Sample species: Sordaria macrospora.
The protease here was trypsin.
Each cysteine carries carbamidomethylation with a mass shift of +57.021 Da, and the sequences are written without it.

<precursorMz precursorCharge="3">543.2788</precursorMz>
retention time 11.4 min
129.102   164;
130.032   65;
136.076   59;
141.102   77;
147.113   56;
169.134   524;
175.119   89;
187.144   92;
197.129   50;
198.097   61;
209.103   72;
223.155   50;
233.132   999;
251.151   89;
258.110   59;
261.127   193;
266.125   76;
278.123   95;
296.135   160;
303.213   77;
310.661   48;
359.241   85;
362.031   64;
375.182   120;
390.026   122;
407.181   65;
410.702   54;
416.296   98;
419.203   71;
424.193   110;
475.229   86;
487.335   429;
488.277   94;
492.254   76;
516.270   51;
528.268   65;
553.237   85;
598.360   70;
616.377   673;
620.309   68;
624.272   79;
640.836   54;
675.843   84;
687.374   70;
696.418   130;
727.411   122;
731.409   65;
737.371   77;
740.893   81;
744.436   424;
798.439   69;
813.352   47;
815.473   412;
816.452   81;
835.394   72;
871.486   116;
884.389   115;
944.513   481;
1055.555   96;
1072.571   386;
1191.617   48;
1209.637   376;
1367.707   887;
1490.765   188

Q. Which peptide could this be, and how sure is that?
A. M[+15.9949]ISAHQEAQEALRK (confident)

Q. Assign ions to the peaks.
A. 129.102 y1-H2O, 147.113 y1, 197.129 b2-CH4SO, 209.103 int. AH, 233.132 a2, 258.110 int. QE, 261.127 b2, 266.125 int. HQ, 278.123 int. SAH-H2O, 296.135 int. SAH, 303.213 y2, 407.181 b7^2, 416.296 y3, 419.203 b4, 424.193 int. SAHQ, 487.335 y4, 492.254 b5-CH4SO, 528.268 y9-NH3^2, 598.360 y5-H2O, 616.377 y5, 640.836 y11^2, 675.843 y12-NH3^2, 727.411 y6-NH3, 740.893 y13^2, 744.436 y6, 798.439 y7-NH3, 813.352 b7, 815.473 y7, 884.389 b8, 944.513 y8, 1055.555 y9-NH3, 1072.571 y9, 1191.617 y10-H2O, 1209.637 y10, 1367.707 y12

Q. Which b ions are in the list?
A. b2, b4, b7 and b8.

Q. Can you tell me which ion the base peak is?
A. At m/z 233.132 the ion is a2, which denotes the first 2 residues (MI), charge 1+, minus CO.